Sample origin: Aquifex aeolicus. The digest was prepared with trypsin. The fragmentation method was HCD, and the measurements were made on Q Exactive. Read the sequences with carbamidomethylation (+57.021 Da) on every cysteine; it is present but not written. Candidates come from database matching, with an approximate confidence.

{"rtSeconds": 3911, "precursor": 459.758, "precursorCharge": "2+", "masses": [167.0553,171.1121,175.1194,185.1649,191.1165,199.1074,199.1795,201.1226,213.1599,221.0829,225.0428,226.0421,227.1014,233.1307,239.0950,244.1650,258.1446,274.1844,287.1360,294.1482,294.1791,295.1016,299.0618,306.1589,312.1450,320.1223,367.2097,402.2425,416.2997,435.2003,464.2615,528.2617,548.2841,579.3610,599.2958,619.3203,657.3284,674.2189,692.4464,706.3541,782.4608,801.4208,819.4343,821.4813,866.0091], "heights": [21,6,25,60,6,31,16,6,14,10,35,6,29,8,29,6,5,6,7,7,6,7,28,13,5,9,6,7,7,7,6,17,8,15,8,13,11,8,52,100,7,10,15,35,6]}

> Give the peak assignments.
y1 = 175.1194, a2 = 185.1649, b2 = 213.1599, y2 = 306.1589, y3 = 435.2003, y4 = 548.2841, y5 = 619.3203, y6 = 706.3541, y7-H2O = 801.4208, y7 = 819.4343

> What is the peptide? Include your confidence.
VLSAIEMR (99%)

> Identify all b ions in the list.
b2.